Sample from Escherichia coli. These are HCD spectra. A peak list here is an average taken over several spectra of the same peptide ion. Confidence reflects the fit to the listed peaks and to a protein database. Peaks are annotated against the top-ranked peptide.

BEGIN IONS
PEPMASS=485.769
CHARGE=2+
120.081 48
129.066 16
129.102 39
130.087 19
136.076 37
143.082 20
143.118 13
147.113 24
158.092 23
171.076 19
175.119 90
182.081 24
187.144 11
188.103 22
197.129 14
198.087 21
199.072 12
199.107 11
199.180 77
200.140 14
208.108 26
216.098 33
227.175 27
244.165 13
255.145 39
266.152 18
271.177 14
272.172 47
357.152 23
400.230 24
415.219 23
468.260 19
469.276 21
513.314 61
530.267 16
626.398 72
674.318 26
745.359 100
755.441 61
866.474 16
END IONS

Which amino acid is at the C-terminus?
Arginine, i.e. R.

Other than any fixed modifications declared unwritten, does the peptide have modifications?
Nope.

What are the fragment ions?
- y1 +R, 175.119
- y2 +P, 272.172
- y3 +Q, 400.230
- y4 +L, 513.314
- y5 +L, 626.398
- y6 +E, 755.441
- b2 +NT, 216.098
- y1-NH3, 158.092
- y2-NH3, 255.145
- b2-H2O, 198.087
- b2-NH3, 199.072
- a2, 188.103
- int LL-CO, 199.180
- int LL, 227.175

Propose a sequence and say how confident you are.
NTELLQPR [0.99]

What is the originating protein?
D-amino acid dehydrogenase (dadA, P0A6J5), residues 320 to 327.